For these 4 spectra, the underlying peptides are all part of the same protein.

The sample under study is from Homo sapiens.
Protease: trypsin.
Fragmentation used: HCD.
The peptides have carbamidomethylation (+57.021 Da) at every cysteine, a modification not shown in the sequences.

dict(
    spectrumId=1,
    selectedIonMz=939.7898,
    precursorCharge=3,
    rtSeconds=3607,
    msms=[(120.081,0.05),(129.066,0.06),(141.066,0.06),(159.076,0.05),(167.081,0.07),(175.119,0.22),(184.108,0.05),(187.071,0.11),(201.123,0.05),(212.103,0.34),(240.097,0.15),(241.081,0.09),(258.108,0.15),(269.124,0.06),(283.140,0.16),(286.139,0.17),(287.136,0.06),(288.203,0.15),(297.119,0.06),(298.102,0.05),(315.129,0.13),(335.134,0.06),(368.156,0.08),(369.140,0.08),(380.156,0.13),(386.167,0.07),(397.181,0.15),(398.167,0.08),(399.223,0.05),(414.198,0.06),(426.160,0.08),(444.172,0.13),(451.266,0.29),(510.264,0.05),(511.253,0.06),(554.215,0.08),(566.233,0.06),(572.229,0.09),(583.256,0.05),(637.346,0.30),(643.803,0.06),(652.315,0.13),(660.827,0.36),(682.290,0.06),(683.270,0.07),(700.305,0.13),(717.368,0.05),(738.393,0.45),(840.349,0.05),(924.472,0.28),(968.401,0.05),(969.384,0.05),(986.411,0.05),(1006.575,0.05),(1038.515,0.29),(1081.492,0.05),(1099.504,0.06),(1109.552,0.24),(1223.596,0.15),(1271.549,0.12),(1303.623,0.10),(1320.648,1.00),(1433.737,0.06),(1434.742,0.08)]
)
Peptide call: GEQEQQGTQLGDILPNANWTWYLR
Reliability: secure, 99%
Matched peaks:
y10: 1320.648
y5: 738.393
y10++: 660.827
internal PN: 212.103
y4: 637.346
y7: 1038.515
y3: 451.266
y6: 924.472
y8: 1109.552
y1: 175.119
internal LGD: 286.139
internal PNA: 283.140
internal EQ: 258.108
internal EQ-H2O: 240.097
y2: 288.203
y9: 1223.596
internal PNAN: 397.181
y10-NH3++: 652.315
b4: 444.172
b3: 315.129
b12: 1271.549
b2: 187.071
y10-NH3: 1303.623
b5: 572.229
internal QEQ-H2O: 368.156
y11 isotope: 1434.742
b4-H2O: 426.160
b5-H2O: 554.215
internal QEQ: 386.167
internal QLGD: 414.198
b10: 1099.504
a3: 287.136
y7-NH3++: 511.253
y11: 1433.737
b3-H2O: 297.119
y11++: 717.368
a2: 159.076
internal LGDI: 399.223
b9-H2O: 968.401
b9: 986.411
b8-H2O: 840.349
b3-NH3: 298.102
b9-NH3: 969.384
internal PN-CO: 184.108
b10-H2O: 1081.492

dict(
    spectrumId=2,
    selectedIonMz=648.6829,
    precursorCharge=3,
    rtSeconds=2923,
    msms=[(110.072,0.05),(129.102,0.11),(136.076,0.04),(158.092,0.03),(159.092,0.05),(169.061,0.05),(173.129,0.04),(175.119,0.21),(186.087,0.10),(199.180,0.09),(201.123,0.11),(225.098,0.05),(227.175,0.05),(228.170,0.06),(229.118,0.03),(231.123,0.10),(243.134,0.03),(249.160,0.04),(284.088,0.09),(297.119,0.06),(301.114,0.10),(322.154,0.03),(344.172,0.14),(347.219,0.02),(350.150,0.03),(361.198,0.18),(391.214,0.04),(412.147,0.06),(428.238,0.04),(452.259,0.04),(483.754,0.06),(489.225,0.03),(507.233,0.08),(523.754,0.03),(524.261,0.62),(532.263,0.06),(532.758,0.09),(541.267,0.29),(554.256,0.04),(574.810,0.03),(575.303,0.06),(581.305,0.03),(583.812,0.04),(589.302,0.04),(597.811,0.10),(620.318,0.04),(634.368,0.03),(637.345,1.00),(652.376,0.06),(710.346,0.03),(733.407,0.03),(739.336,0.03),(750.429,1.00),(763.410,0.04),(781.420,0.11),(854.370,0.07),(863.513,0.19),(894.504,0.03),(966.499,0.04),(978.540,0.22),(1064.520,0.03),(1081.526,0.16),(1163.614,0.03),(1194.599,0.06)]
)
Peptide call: VKHSSLEGQDIILYWR
Reliability: secure, 98%
Matched peaks:
y5: 750.429
y4: 637.345
y3: 524.261
b10++: 541.267
y7: 978.540
y1: 175.119
y6: 863.513
y2: 361.198
b10: 1081.526
y2-NH3: 344.172
b7: 781.420
internal SL: 201.123
internal GQD: 301.114
b11++: 597.811
internal GQ: 186.087
b10-NH3++: 532.758
internal II-CO: 199.180
y3-NH3: 507.233
b10-H2O++: 532.263
b9++: 483.754
b6: 652.376
b2: 228.170
internal HS: 225.098
imm H: 110.072
internal II: 227.175
imm W: 159.092
b7-H2O: 763.410
y4-NH3: 620.318
b11-NH3++: 589.302
internal SL-CO: 173.129
b7++: 391.214
b9: 966.499
b4: 452.259
imm Y: 136.076
y1-NH3: 158.092
internal DI: 229.118
y5-NH3: 733.407
y9: 1163.614
b6-H2O: 634.368
internal YW: 350.150
internal YW-CO: 322.154
internal LE: 243.134
b3-H2O: 347.219

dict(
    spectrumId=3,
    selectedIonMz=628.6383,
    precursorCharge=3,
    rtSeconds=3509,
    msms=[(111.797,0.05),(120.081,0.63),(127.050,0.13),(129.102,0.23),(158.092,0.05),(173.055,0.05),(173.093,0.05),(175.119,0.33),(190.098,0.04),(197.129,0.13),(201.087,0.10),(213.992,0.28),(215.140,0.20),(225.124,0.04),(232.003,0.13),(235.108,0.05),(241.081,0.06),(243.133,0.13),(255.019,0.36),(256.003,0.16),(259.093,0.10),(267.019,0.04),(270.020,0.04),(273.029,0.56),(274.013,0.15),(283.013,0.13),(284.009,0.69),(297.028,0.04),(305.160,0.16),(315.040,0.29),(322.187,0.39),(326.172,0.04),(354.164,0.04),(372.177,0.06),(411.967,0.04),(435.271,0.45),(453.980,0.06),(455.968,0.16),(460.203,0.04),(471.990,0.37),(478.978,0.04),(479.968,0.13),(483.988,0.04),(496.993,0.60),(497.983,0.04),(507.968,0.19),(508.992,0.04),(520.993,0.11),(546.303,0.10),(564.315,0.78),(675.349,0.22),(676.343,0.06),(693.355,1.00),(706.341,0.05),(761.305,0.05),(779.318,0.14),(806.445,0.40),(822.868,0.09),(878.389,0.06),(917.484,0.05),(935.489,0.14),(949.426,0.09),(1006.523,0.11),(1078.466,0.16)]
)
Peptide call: GN[+0.9840]FSDKEVAELEEIFR
Reliability: secure, 99%
Matched peaks:
y5: 693.355
y4: 564.315
imm F: 120.081
y3: 435.271
y6: 806.445
y2: 322.187
y1: 175.119
y5-H2O: 675.349
internal EL-CO: 215.140
y2-NH3: 305.160
b10: 1078.466
b7: 779.318
y7: 935.489
internal EL: 243.133
y8: 1006.523
internal AE: 201.087
internal EE: 259.093
y4-H2O: 546.303
b9: 949.426
b8: 878.389
internal EE-H2O: 241.081
internal ELE: 372.177
internal FS: 235.108
internal AE-CO: 173.093
y1-NH3: 158.092
b7-H2O: 761.305
b2: 173.055
internal ELE-H2O: 354.164
internal SDKE: 460.203
internal EL-H2O: 225.124

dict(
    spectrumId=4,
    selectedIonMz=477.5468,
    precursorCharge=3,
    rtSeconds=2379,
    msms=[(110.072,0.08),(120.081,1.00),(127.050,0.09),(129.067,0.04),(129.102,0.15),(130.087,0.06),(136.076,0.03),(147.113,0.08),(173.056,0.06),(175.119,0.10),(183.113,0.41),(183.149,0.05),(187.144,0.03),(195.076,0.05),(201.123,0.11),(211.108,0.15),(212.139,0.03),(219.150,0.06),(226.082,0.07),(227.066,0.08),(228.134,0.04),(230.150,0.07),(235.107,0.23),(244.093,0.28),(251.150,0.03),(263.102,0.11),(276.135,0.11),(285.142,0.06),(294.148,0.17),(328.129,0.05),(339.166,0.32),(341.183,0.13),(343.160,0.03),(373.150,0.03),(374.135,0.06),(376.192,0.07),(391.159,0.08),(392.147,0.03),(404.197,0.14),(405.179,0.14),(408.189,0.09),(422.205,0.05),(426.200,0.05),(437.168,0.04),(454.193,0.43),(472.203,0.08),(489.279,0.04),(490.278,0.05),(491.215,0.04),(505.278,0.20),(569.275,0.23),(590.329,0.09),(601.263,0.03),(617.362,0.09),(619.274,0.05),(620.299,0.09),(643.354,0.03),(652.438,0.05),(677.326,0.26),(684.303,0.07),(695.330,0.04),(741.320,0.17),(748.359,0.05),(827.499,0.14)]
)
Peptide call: EVQDFAGDFQM[+15.9949]K
Reliability: secure, 99%
Matched peaks:
imm F: 120.081
b4-H2O: 454.193
b3-H2O: 339.166
internal QD: 244.093
y6-CH4SO: 677.326
y4: 569.275
internal DF-CO: 235.107
y4-CH4SO: 505.278
y2: 294.148
y6: 741.320
b2-H2O: 211.108
y1-H2O: 129.102
y3-H2O: 404.197
y3-NH3: 405.179
y2-H2O: 276.135
a2: 201.123
internal DF: 263.102
y5-CH4SO: 620.299
b4: 472.203
internal QDF: 391.159
y1: 147.113
y2-CH4SO: 230.150
y5: 684.303
y4++: 285.142
y1-NH3: 130.087
internal GD: 173.056
y7-CH4SO: 748.359
y3: 422.205
b5: 619.274
internal VQ: 228.134
internal AG: 129.067
internal VQD: 343.160
b5-H2O: 601.263

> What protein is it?
T-cell surface glycoprotein CD1b (CD1B, P29016).

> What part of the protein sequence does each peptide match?
GNFSDKEVAELEEIFR (74-89), EVQDFAGDFQMK (98-109), GEQEQQGTQLGDILPNANWTWYLR (241-264), VKHSSLEGQDIILYWR (281-296).

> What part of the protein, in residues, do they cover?
20% (68 of 333 residues).